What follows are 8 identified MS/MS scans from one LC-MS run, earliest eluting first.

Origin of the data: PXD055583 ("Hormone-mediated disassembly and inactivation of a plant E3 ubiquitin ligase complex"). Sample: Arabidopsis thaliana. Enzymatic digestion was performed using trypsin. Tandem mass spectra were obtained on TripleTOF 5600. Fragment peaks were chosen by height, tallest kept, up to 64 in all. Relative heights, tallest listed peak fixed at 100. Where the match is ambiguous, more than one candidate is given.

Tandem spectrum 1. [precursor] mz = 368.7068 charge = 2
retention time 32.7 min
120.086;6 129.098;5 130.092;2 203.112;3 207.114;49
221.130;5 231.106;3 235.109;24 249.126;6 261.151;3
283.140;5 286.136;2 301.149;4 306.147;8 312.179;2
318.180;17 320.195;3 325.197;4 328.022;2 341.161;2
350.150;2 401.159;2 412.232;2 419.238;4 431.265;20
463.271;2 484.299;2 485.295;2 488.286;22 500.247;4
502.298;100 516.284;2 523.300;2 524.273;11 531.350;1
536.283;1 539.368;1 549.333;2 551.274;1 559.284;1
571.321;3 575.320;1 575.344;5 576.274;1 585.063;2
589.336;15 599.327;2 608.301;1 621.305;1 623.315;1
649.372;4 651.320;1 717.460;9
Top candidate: SFAIGNK - 98%
Elemental formula: C33H53N9O10
Precursor mass error: +10.2 ppm
Measured neutral mass: 735.399 Da
Assignments:
120.086;6(unknown) 129.098;5(unknown) 130.092;2(unknown) 203.112;3(unknown) 207.114;49(a2)
221.130;5(unknown) 231.106;3(unknown) 235.109;24(b2) 249.126;6(unknown) 261.151;3(unknown)
283.140;5(unknown) 286.136;2(unknown) 301.149;4(y3-NH3) 306.147;8(b3) 312.179;2(unknown)
318.180;17(y3) 320.195;3(unknown) 325.197;4(unknown) 328.022;2(unknown) 341.161;2(unknown)
350.150;2(unknown) 401.159;2(unknown) 412.232;2(unknown) 419.238;4(b4) 431.265;20(y4)
463.271;2(unknown) 484.299;2(unknown) 485.295;2(unknown) 488.286;22(unknown) 500.247;4(unknown)
502.298;100(y5) 516.284;2(unknown) 523.300;2(unknown) 524.273;11(unknown) 531.350;1(unknown)
536.283;1(unknown) 539.368;1(unknown) 549.333;2(unknown) 551.274;1(unknown) 559.284;1(unknown)
571.321;3(unknown) 575.320;1(unknown) 575.344;5(unknown) 576.274;1(unknown) 585.063;2(unknown)
589.336;15(unknown) 599.327;2(unknown) 608.301;1(unknown) 621.305;1(unknown) 623.315;1(unknown)
649.372;4(y6) 651.320;1(unknown) 717.460;9(unknown)

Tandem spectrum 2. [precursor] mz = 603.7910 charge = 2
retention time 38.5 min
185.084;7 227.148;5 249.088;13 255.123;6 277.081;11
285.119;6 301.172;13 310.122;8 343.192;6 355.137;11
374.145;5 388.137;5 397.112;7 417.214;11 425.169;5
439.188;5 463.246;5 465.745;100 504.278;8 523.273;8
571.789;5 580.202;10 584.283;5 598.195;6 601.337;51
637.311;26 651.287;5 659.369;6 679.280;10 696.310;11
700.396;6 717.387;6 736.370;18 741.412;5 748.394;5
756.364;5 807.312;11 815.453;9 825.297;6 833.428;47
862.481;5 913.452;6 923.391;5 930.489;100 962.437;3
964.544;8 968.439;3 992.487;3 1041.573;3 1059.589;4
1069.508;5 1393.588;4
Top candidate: M[+15.9949]EPPVNSFNR - 90%
Elemental formula: C51H79N15O17S
Precursor mass error: +14.5 ppm
Measured neutral mass: 1205.567 Da
Assignments:
185.084;7(unknown) 227.148;5(unknown) 249.088;13(a2) 255.123;6(unknown) 277.081;11(b2)
285.119;6(unknown) 301.172;13(unknown) 310.122;8(unknown) 343.192;6(unknown) 355.137;11(unknown)
374.145;5(b3) 388.137;5(unknown) 397.112;7(unknown) 417.214;11(y7 2+) 425.169;5(unknown)
439.188;5(unknown) 463.246;5(unknown) 465.745;100(y8 2+) 504.278;8(unknown) 523.273;8(unknown)
571.789;5(precursor-CH4SO 2+) 580.202;10(unknown) 584.283;5(unknown) 598.195;6(unknown) 601.337;51(unknown)
637.311;26(y5) 651.287;5(unknown) 659.369;6(unknown) 679.280;10(unknown) 696.310;11(unknown)
700.396;6(unknown) 717.387;6(unknown) 736.370;18(y6) 741.412;5(unknown) 748.394;5(unknown)
756.364;5(unknown) 807.312;11(unknown) 815.453;9(unknown) 825.297;6(unknown) 833.428;47(y7)
862.481;5(unknown) 913.452;6(y8-NH3) 923.391;5(unknown) 930.489;100(y8) 962.437;3(unknown)
964.544;8(unknown) 968.439;3(unknown) 992.487;3(unknown) 1041.573;3(unknown) 1059.589;4(unknown)
1069.508;5(unknown) 1393.588;4(unknown)

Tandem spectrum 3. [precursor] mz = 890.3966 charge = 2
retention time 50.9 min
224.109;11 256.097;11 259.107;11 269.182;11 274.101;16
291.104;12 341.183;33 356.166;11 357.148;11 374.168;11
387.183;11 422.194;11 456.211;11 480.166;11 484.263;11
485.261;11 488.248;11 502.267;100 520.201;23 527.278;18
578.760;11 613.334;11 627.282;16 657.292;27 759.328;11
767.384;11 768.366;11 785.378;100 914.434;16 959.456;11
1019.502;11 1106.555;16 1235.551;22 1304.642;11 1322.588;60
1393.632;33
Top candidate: EGSLASESSFPGEPSGNK - 90%
Elemental formula: C74H114N20O31
Precursor mass error: -9.7 ppm
Organism: Arabidopsis thaliana
Measured neutral mass: 1778.779 Da
Assignments:
224.109;11(unknown) 256.097;11(b3-H2O) 259.107;11(unknown) 269.182;11(unknown) 274.101;16(b3)
291.104;12(unknown) 341.183;33(unknown) 356.166;11(unknown) 357.148;11(unknown) 374.168;11(unknown)
387.183;11(b4) 422.194;11(unknown) 456.211;11(unknown) 480.166;11(unknown) 484.263;11(unknown)
485.261;11(unknown) 488.248;11(unknown) 502.267;100(y5) 520.201;23(unknown) 527.278;18(unknown)
578.760;11(unknown) 613.334;11(unknown) 627.282;16(unknown) 657.292;27(unknown) 759.328;11(unknown)
767.384;11(unknown) 768.366;11(y8-NH3) 785.378;100(y8) 914.434;16(y9-H2O) 959.456;11(unknown)
1019.502;11(unknown) 1106.555;16(unknown) 1235.551;22(y12) 1304.642;11(unknown) 1322.588;60(y13)
1393.632;33(y14)

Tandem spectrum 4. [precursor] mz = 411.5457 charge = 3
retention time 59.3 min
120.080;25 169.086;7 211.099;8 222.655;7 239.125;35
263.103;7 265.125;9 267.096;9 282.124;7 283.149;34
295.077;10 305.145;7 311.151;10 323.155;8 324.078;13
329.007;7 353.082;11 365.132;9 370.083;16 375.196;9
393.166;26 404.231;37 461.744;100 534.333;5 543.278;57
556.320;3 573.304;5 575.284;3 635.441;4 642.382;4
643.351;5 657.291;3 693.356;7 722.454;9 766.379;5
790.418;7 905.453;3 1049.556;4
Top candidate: FYDFSEIRR - 99%
Elemental formula: C57H81N15O16
Precursor mass error: +13.5 ppm
Measured neutral mass: 1231.615 Da
Assignments:
120.080;25(F immonium) 169.086;7(unknown) 211.099;8(unknown) 222.655;7(y3 2+) 239.125;35(unknown)
263.103;7(int DF) 265.125;9(unknown) 267.096;9(unknown) 282.124;7(unknown) 283.149;34(a2)
295.077;10(unknown) 305.145;7(unknown) 311.151;10(unknown) 323.155;8(unknown) 324.078;13(unknown)
329.007;7(unknown) 353.082;11(unknown) 365.132;9(unknown) 370.083;16(unknown) 375.196;9(unknown)
393.166;26(unknown) 404.231;37(y6 2+) 461.744;100(y7 2+) 534.333;5(unknown) 543.278;57(y8 2+)
556.320;3(y4-NH3) 573.304;5(unknown) 575.284;3(unknown) 635.441;4(unknown) 642.382;4(unknown)
643.351;5(y5-NH3) 657.291;3(unknown) 693.356;7(unknown) 722.454;9(unknown) 766.379;5(unknown)
790.418;7(y6-NH3) 905.453;3(y7-NH3) 1049.556;4(unknown)

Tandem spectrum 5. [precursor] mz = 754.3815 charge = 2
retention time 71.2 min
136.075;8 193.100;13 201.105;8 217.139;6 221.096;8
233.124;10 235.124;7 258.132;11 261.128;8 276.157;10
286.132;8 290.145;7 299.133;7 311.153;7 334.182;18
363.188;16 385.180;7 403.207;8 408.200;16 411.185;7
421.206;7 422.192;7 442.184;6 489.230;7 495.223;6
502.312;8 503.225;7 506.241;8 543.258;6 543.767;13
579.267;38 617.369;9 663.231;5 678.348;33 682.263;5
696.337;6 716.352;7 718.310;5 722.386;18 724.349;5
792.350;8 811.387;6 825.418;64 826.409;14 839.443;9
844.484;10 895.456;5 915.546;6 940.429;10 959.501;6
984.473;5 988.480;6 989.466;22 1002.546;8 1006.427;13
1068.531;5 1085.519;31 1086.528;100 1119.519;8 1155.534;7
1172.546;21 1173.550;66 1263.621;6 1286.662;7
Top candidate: FPNM[+15.9949]SAGAVDLLEK - 90%
Elemental formula: C66H106N16O22S
Precursor mass error: +6.4 ppm
Measured neutral mass: 1506.748 Da
Assignments:
136.075;8(unknown) 193.100;13(unknown) 201.105;8(unknown) 217.139;6(unknown) 221.096;8(unknown)
233.124;10(unknown) 235.124;7(unknown) 258.132;11(unknown) 261.128;8(unknown) 276.157;10(y2)
286.132;8(unknown) 290.145;7(unknown) 299.133;7(unknown) 311.153;7(unknown) 334.182;18(unknown)
363.188;16(unknown) 385.180;7(unknown) 403.207;8(unknown) 408.200;16(unknown) 411.185;7(unknown)
421.206;7(unknown) 422.192;7(unknown) 442.184;6(unknown) 489.230;7(unknown) 495.223;6(unknown)
502.312;8(unknown) 503.225;7(unknown) 506.241;8(unknown) 543.258;6(unknown) 543.767;13(unknown)
579.267;38(unknown) 617.369;9(unknown) 663.231;5(unknown) 678.348;33(unknown) 682.263;5(unknown)
696.337;6(unknown) 716.352;7(unknown) 718.310;5(unknown) 722.386;18(precursor-CH4SO 2+) 724.349;5(unknown)
792.350;8(b8) 811.387;6(unknown) 825.418;64(unknown) 826.409;14(unknown) 839.443;9(unknown)
844.484;10(y8) 895.456;5(unknown) 915.546;6(unknown) 940.429;10(unknown) 959.501;6(unknown)
984.473;5(unknown) 988.480;6(unknown) 989.466;22(unknown) 1002.546;8(y10) 1006.427;13(b10)
1068.531;5(unknown) 1085.519;31(unknown) 1086.528;100(unknown) 1119.519;8(b11) 1155.534;7(unknown)
1172.546;21(unknown) 1173.550;66(unknown) 1263.621;6(y12) 1286.662;7(unknown)
Likely also present: GYISPYFVTDSEK, charge 2, m/z 753.36; its peaks: y3 363.188, y5 579.267, y9 1085.519, y10 1172.546

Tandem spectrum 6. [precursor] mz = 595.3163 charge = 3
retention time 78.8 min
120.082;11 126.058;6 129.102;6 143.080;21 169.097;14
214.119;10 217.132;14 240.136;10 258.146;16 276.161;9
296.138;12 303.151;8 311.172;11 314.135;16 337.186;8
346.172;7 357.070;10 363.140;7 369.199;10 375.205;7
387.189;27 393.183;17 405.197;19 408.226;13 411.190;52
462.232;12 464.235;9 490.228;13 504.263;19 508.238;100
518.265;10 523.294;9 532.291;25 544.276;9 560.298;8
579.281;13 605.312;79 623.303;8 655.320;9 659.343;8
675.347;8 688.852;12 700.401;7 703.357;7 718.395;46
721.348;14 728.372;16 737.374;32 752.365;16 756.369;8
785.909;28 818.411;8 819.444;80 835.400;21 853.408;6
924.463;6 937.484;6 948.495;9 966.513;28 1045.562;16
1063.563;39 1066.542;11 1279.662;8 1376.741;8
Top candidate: AAAPPPTDPFTLTVEEK - 99%
Elemental formula: C81H126N18O27
Precursor mass error: +12.9 ppm
Measured neutral mass: 1782.927 Da
Assignments:
120.082;11(F immonium) 126.058;6(unknown) 129.102;6(y1-H2O) 143.080;21(b2) 169.097;14(int AP)
214.119;10(b3) 217.132;14(unknown) 240.136;10(unknown) 258.146;16(y2-H2O) 276.161;9(unknown)
296.138;12(unknown) 303.151;8(unknown) 311.172;11(b4) 314.135;16(int PTD) 337.186;8(int AAPP)
346.172;7(unknown) 357.070;10(unknown) 363.140;7(unknown) 369.199;10(unknown) 375.205;7(unknown)
387.189;27(y3-H2O) 393.183;17(unknown) 405.197;19(y3) 408.226;13(b5) 411.190;52(int PPTD)
462.232;12(unknown) 464.235;9(unknown) 490.228;13(unknown) 504.263;19(y4) 508.238;100(int PPPTD)
518.265;10(unknown) 523.294;9(unknown) 532.291;25(y9 2+) 544.276;9(unknown) 560.298;8(unknown)
579.281;13(unknown) 605.312;79(y5) 623.303;8(unknown) 655.320;9(unknown) 659.343;8(unknown)
675.347;8(unknown) 688.852;12(y12 2+) 700.401;7(unknown) 703.357;7(unknown) 718.395;46(y6)
721.348;14(b8) 728.372;16(y13-H2O 2+) 737.374;32(y13 2+) 752.365;16(unknown) 756.369;8(unknown)
785.909;28(y14 2+) 818.411;8(b9) 819.444;80(y7) 835.400;21(unknown) 853.408;6(unknown)
924.463;6(unknown) 937.484;6(unknown) 948.495;9(y8-H2O) 966.513;28(y8) 1045.562;16(y9-H2O)
1063.563;39(y9) 1066.542;11(unknown) 1279.662;8(y11) 1376.741;8(unknown)

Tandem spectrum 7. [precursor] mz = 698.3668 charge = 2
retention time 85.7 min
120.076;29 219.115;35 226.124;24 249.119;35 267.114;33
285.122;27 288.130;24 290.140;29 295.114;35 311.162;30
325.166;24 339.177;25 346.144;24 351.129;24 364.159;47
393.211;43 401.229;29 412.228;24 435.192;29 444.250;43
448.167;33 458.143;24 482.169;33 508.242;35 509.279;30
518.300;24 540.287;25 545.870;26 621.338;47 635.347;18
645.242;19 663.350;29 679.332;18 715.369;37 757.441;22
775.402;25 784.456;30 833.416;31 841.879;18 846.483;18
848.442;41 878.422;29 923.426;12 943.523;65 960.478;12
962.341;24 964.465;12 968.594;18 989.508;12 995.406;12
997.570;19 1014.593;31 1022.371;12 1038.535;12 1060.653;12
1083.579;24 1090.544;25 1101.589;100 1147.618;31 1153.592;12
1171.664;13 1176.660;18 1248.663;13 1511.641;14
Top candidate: FTDALNLIDVM[+15.9949]K - 99%
Elemental formula: C62H102N14O20S
Precursor mass error: +5.4 ppm
Measured neutral mass: 1394.719 Da
Assignments:
120.076;29(unknown) 219.115;35(unknown) 226.124;24(unknown) 249.119;35(b2) 267.114;33(unknown)
285.122;27(unknown) 288.130;24(unknown) 290.140;29(unknown) 295.114;35(unknown) 311.162;30(unknown)
325.166;24(unknown) 339.177;25(unknown) 346.144;24(b3-H2O) 351.129;24(unknown) 364.159;47(unknown)
393.211;43(y3) 401.229;29(unknown) 412.228;24(unknown) 435.192;29(b4) 444.250;43(y4-CH4SO)
448.167;33(unknown) 458.143;24(unknown) 482.169;33(unknown) 508.242;35(y4) 509.279;30(unknown)
518.300;24(unknown) 540.287;25(unknown) 545.870;26(unknown) 621.338;47(y5) 635.347;18(unknown)
645.242;19(unknown) 663.350;29(unknown) 679.332;18(unknown) 715.369;37(unknown) 757.441;22(unknown)
775.402;25(b7) 784.456;30(y7-CH4SO) 833.416;31(unknown) 841.879;18(unknown) 846.483;18(unknown)
848.442;41(y7) 878.422;29(unknown) 923.426;12(unknown) 943.523;65(y8-H2O) 960.478;12(unknown)
962.341;24(unknown) 964.465;12(unknown) 968.594;18(unknown) 989.508;12(unknown) 995.406;12(unknown)
997.570;19(unknown) 1014.593;31(unknown) 1022.371;12(unknown) 1038.535;12(unknown) 1060.653;12(unknown)
1083.579;24(unknown) 1090.544;25(unknown) 1101.589;100(unknown) 1147.618;31(y10) 1153.592;12(unknown)
1171.664;13(unknown) 1176.660;18(unknown) 1248.663;13(y11) 1511.641;14(unknown)

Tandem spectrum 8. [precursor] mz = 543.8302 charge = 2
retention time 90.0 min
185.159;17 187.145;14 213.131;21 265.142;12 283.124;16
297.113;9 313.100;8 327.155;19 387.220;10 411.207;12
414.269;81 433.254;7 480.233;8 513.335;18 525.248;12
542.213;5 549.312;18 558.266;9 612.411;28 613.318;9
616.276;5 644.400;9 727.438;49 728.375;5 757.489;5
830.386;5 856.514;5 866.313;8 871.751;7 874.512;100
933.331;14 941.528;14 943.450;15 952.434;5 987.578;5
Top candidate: VLFDVVPGIK - 99%
Elemental formula: C53H87N11O13
Precursor mass error: -2.4 ppm
Measured neutral mass: 1085.646 Da
Assignments:
185.159;17(unknown) 187.145;14(unknown) 213.131;21(unknown) 265.142;12(unknown) 283.124;16(unknown)
297.113;9(unknown) 313.100;8(unknown) 327.155;19(unknown) 387.220;10(unknown) 411.207;12(unknown)
414.269;81(y4) 433.254;7(unknown) 480.233;8(unknown) 513.335;18(y5) 525.248;12(unknown)
542.213;5(unknown) 549.312;18(unknown) 558.266;9(unknown) 612.411;28(y6) 613.318;9(unknown)
616.276;5(unknown) 644.400;9(unknown) 727.438;49(y7) 728.375;5(unknown) 757.489;5(unknown)
830.386;5(unknown) 856.514;5(unknown) 866.313;8(unknown) 871.751;7(unknown) 874.512;100(y8)
933.331;14(unknown) 941.528;14(unknown) 943.450;15(unknown) 952.434;5(unknown) 987.578;5(y9)